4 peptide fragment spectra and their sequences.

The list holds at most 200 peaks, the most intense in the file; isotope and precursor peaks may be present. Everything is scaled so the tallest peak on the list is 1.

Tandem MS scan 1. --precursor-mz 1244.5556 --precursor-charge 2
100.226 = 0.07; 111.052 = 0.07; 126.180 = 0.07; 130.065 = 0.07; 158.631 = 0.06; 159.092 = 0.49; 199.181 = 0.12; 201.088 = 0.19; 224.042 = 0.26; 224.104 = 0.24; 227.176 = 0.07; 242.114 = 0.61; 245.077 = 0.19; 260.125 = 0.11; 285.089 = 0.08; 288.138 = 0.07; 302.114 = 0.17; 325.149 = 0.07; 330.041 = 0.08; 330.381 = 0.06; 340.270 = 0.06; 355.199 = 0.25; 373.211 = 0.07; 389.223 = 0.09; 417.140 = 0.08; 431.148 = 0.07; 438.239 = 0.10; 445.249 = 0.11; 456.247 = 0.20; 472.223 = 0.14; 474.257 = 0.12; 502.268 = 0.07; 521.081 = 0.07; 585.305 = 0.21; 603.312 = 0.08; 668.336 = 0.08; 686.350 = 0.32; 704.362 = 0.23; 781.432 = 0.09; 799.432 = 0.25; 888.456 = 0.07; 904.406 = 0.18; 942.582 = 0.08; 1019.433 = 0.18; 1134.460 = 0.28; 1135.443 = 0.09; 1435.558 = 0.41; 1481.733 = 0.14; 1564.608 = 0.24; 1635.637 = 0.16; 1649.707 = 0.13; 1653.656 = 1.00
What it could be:
1. GTTITFTLPYKEEQEDDWDEA, probability 90%
Assigned peaks:
1653.656  y13
242.114  b3-18
159.092  immonium W
355.199  b4-18
704.362  b7-18
456.247  b5-18
245.077  int. ED
201.088  y2-18
302.114  int. DW
1635.637  y13-18
474.257  b5
260.125  b3
603.312  b6-18
417.140  int. DDW
373.211  b4

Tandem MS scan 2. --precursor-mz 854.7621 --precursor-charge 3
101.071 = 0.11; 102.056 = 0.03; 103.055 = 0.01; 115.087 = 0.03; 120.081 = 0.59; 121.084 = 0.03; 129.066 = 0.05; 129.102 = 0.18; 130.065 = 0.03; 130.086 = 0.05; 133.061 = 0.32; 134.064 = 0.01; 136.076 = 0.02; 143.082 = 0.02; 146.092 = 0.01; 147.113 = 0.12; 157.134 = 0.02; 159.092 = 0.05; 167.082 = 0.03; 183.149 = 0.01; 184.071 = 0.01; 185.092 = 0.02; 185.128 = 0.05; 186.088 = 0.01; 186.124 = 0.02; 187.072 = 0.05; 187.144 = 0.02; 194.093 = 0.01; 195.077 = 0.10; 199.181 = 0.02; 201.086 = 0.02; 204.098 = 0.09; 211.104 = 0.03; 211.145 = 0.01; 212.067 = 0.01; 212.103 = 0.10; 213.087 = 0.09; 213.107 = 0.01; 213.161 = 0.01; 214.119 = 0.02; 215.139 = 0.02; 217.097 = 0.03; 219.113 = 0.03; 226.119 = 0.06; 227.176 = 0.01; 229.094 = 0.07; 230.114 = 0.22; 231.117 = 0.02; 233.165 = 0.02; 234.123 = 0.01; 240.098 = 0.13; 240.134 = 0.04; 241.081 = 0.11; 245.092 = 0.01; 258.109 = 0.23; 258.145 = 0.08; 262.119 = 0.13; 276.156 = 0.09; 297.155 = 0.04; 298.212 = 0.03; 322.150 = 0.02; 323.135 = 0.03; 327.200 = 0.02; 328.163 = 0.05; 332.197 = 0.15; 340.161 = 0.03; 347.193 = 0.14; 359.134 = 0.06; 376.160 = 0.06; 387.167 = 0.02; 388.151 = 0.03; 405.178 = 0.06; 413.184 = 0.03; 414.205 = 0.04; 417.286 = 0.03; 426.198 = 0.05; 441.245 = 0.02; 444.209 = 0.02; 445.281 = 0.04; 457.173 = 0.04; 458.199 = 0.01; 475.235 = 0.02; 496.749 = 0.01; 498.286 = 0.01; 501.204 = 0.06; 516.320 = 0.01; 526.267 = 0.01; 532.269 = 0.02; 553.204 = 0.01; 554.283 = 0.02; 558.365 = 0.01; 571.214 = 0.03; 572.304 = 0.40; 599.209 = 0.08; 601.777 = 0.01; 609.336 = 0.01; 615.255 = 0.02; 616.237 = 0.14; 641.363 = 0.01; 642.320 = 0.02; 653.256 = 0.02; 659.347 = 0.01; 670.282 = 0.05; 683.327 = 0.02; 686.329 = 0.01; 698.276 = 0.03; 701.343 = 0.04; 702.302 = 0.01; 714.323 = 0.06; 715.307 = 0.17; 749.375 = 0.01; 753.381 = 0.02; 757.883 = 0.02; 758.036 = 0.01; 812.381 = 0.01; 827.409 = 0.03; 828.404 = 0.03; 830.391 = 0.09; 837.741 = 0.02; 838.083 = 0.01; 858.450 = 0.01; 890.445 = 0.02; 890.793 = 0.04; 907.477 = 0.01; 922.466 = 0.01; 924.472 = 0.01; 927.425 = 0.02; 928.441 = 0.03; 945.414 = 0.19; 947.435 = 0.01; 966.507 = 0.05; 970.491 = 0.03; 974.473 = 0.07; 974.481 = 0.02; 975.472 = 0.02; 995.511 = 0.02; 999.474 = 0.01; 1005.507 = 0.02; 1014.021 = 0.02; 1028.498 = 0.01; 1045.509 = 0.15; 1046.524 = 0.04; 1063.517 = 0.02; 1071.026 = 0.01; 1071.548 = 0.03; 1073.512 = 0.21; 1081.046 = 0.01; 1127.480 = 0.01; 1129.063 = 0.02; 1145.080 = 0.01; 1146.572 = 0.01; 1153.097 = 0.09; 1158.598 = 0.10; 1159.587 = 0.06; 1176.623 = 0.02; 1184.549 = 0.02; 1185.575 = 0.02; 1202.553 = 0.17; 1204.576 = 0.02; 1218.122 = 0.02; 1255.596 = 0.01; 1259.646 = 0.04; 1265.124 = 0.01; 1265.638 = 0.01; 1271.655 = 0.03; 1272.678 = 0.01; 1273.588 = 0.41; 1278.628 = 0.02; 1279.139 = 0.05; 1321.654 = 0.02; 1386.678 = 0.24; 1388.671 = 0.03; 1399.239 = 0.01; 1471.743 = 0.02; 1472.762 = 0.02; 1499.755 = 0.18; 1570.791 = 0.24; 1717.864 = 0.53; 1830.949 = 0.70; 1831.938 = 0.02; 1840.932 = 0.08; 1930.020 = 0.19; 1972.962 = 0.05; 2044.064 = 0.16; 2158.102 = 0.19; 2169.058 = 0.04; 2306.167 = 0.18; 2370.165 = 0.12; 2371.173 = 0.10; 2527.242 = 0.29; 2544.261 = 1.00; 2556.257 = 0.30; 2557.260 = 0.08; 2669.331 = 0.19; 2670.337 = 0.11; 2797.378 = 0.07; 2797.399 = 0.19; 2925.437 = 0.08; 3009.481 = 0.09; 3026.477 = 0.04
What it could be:
1. QEFNNVLFALLAEKDEEPQAEK, probability 99%
Assigned peaks:
1830.949  y16
120.081  immonium F
1717.864  y15
1273.588  y11
572.304  y5
1386.678  y12
1570.791  y14
258.109  b2
230.114  a2
1073.512  y9
945.414  y8
2158.102  y19
1930.020  y17
1499.755  y13
129.102  y1-18
1202.553  y10
715.307  b6-17
2044.064  y18
1045.509  b9-18
332.197  int. LFA
616.237  b5-17
347.193  y3
262.119  int. FN
240.098  b2-18
147.113  y1
101.071  a1
241.081  b2-17
1158.598  b10-18
1153.097  y20^2+
276.156  y2
830.391  y7
258.145  y2-18
229.094  int. NN
974.473  b8-18
714.323  b6-18
405.178  b3
226.119  int. PQ
376.160  int. FNN
1972.962  b17-18
130.086  y1-17
328.163  int. NNV
426.198  int. EPQA
185.128  int. AL
445.281  int. LFAL
701.343  y6
297.155  int. PQA
219.113  int. FA
827.409  b7-18
121.084  immonium F isotope
388.151  b3-17
102.056  immonium E
298.212  int. ALL
615.255  b5-18
231.117  a2 isotope
214.119  int. NV
327.200  int. NVL
186.124  int. NV-28
975.472  b8-18 isotope
444.209  int. AEKD
387.167  b3-18
441.245  int. NNVL
1831.938  y16 isotope
199.181  int. LL-28
157.134  int. AL-28
1014.021  y18-17^2+
1184.549  y10-18
1063.517  b9
201.086  int. AE
601.777  y10^2+
812.381  y7-18
922.466  b16-18^2+
227.176  int. LL
213.161  int. VL
234.123  int. FN-28

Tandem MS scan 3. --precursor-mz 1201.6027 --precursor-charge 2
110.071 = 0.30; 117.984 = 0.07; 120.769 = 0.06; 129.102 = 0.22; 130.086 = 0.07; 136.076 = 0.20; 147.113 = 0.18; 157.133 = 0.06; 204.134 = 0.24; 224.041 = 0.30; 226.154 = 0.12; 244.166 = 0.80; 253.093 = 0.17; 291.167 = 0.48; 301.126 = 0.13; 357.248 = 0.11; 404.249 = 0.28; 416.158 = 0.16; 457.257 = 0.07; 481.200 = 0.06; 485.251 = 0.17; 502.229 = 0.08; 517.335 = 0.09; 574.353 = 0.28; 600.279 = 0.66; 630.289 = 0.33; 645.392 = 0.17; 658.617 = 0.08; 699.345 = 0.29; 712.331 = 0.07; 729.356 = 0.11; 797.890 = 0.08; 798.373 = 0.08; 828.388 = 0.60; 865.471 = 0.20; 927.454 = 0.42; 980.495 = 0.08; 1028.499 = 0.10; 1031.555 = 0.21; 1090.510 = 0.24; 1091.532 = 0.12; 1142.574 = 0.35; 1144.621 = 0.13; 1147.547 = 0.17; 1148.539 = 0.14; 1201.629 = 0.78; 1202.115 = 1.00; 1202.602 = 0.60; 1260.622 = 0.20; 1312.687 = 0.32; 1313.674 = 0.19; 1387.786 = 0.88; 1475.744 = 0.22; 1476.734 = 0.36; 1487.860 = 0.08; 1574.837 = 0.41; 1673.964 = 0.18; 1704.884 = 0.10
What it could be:
1. AIYHDVEVYGIYNGYAGLISGK, probability 99%
Assigned peaks:
600.279  b5
828.388  b7
291.167  y3
927.454  b8
1574.837  y15
1142.574  y11
1312.687  y13
110.071  immonium H
699.345  b6
404.249  y4
574.353  y6
1090.510  b9
204.134  y2
1475.744  y14
129.102  y1-18
136.076  immonium Y
1260.622  b11
865.471  y9
147.113  y1
1147.547  b10
253.093  int. HD
485.251  b4
645.392  y7
416.158  int. YHD
301.126  int. YH
1091.532  b20-17^2+
517.335  y5
797.890  b14^2+
130.086  y1-17
457.257  a4
481.200  int. HDVE
157.133  a2

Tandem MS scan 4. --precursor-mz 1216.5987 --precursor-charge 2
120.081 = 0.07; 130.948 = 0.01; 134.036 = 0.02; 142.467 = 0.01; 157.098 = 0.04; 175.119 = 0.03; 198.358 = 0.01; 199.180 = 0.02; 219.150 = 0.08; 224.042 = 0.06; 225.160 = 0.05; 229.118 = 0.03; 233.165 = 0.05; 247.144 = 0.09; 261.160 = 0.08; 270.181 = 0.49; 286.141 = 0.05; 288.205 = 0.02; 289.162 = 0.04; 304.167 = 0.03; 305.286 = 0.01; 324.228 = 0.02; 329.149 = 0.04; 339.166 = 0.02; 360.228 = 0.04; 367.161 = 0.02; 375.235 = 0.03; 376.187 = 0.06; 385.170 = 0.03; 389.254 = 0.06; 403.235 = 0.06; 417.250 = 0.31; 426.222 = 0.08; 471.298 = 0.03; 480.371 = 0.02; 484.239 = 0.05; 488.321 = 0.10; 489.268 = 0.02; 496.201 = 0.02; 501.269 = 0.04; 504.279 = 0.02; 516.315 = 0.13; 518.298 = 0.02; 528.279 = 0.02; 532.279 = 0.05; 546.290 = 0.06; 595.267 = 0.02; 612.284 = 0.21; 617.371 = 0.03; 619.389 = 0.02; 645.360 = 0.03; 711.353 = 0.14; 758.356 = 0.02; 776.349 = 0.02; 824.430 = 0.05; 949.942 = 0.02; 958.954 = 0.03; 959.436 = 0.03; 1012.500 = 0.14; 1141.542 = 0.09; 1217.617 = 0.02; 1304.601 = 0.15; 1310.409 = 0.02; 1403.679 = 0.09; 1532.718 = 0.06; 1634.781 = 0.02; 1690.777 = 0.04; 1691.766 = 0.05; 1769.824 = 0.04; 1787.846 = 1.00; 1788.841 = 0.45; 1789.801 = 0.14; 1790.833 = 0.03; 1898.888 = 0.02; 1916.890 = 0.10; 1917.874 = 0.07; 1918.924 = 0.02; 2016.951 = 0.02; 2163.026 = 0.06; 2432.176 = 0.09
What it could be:
1. GVIFVEPGTEVYEGMIVGEHNR, probability 99%
Assigned peaks:
1787.846  y16
270.181  b3
1788.841  y16 isotope
417.250  b4
612.284  y5
1304.601  y11
1012.500  y9
711.353  y6
516.315  b5
1916.890  y17
488.321  a5
1141.542  y10
1403.679  y12
247.144  int. FV
219.150  int. FV-28
261.160  int. IF
426.222  y3
120.081  immonium F
376.187  int. FVE
389.254  a4
1532.718  y13
2163.026  y19
824.430  y7
286.141  int. VGE
484.239  int. PGTEV
233.165  int. IF-28
157.098  b2
360.228  int. VIF
1769.824  y16-18
289.162  y2
1690.777  y15
645.360  b6
175.119  y1
958.954  y17^2+
385.170  int. EPGT
229.118  int. VE
595.267  y5-17
489.268  int. IFVE
949.942  y17-18^2+
758.356  y13-17^2+
1898.888  y17-18

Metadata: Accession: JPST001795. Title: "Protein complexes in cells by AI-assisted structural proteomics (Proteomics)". Source organism: Bacillus subtilis subsp. subtilis str. 168. Recorded for this sample: strain: 168. Proteolysis was carried out with trypsin. Mass spectrometer used: Q Exactive.